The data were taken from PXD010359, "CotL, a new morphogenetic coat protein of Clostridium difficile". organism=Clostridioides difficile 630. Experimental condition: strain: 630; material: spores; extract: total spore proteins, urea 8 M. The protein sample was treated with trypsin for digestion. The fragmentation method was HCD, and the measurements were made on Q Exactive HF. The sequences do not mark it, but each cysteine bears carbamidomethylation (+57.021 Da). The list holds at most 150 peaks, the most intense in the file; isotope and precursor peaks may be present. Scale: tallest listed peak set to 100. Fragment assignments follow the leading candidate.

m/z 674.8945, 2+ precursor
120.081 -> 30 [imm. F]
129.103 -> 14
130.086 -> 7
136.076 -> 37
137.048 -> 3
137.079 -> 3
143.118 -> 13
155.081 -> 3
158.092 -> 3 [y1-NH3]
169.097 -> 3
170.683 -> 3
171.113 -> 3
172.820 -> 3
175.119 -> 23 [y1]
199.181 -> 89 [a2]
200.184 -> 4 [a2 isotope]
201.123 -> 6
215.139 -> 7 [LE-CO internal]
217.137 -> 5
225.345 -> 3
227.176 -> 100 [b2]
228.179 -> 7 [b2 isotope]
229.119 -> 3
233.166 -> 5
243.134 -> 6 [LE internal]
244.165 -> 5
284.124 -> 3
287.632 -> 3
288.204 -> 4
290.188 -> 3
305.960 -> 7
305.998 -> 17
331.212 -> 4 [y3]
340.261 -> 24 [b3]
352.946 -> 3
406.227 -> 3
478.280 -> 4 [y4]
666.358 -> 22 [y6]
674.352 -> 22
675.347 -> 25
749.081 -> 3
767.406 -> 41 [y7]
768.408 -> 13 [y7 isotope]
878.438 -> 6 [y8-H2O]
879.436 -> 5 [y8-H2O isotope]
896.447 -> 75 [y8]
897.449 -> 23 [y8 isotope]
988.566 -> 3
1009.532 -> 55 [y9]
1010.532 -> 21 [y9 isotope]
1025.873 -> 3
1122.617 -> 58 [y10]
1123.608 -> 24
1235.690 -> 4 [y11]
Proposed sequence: ILLLETSTFGVR [99%]
Formula: C62H105N15O18; Calculated mass: 1347.7762 Da; Precursor error: -1.3 ppm; Bonds covered: 9 of 11; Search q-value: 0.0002; Neutral mass: 1347.774 Da